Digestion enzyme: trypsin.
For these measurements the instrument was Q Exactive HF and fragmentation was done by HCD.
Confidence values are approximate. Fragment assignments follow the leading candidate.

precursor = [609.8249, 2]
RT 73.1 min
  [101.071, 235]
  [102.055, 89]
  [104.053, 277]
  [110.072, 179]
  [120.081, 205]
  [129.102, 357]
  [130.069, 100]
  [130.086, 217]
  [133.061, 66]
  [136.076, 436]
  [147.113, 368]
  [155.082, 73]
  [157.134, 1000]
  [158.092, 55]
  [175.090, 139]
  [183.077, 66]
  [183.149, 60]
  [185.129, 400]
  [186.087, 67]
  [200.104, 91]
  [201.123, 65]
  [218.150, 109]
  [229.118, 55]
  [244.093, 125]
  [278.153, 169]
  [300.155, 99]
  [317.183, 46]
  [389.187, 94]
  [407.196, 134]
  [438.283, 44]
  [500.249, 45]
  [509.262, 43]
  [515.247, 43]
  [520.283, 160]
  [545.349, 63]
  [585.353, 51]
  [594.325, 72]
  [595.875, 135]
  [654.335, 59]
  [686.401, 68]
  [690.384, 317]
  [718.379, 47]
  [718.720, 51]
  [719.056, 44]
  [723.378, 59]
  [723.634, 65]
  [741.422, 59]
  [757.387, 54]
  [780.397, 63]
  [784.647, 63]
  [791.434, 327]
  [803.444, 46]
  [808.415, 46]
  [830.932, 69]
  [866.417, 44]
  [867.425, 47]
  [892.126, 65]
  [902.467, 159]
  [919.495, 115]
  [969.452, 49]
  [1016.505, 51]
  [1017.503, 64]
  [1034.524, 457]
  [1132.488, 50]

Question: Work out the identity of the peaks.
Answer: imm Q at 101.071; imm E at 102.055; imm M at 104.053; y1-18 at 129.102; y1-17 at 130.086; y1 at 147.113; a2 at 157.134; b2 at 185.129; LD-28 internal at 201.123; LD internal at 229.118; DQ internal at 244.093; y2 at 278.153; b3 at 300.155; y5(2+) at 317.183; y3-18 at 389.187; y3 at 407.196; y4 at 520.283; y6 at 690.384; y7 at 791.434; y8-17 at 902.467; y8 at 919.495; y9-18 at 1016.505; y9-17 at 1017.503; y9 at 1034.524

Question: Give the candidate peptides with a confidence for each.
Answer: {"ALDQTGLLEMK": "confident"}